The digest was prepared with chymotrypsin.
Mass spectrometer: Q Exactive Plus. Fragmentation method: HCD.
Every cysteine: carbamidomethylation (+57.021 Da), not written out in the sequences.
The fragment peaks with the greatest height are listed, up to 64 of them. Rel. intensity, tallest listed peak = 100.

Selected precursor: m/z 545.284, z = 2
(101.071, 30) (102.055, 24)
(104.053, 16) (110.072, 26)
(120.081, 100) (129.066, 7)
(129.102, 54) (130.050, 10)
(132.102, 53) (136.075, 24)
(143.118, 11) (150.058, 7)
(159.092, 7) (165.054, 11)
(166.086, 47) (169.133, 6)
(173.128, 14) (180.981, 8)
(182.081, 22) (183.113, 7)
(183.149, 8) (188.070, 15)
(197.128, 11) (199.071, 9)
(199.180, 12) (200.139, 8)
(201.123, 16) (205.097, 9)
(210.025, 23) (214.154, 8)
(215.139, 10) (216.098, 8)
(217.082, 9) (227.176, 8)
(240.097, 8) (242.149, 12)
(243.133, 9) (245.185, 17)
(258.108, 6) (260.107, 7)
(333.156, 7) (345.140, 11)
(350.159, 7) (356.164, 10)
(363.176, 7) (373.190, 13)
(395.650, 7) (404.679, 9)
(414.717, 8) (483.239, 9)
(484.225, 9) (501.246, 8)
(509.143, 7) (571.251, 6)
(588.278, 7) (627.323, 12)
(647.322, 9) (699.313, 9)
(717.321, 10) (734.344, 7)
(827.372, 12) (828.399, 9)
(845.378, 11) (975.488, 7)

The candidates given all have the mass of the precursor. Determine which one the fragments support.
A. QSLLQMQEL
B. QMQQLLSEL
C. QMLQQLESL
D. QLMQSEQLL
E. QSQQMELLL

It's D: QLMQSEQLL.

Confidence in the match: high
Peaks accounted for: {"132.102": "y1 +L", "245.185": "y2 +L", "242.149": "b2 +QL", "373.190": "b3 +M", "501.246": "b4 +Q", "588.278": "b5 +S", "717.321": "b6 +E", "845.378": "b7 +Q", "227.176": "y2-18", "356.164": "b3-17", "483.239": "b4-18", "484.225": "b4-17", "571.251": "b5-17", "699.313": "b6-18", "827.372": "b7-18", "101.071": "a1", "214.154": "a2", "345.140": "internal-QSE", "102.055": "imm E", "104.053": "imm M"}